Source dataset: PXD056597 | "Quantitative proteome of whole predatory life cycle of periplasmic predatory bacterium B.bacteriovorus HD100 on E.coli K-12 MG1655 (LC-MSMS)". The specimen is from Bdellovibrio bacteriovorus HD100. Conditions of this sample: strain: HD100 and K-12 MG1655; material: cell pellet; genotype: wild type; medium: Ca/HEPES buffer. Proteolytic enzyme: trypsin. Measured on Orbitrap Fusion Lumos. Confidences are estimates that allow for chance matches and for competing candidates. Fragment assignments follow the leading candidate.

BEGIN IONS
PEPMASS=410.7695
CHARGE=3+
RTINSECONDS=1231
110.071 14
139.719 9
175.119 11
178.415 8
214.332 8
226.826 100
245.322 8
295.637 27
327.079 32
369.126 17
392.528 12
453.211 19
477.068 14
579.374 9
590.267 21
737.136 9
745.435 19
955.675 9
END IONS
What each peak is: -
Best candidate: no peptide assigned
Precursor neutral mass: 1229.287 Da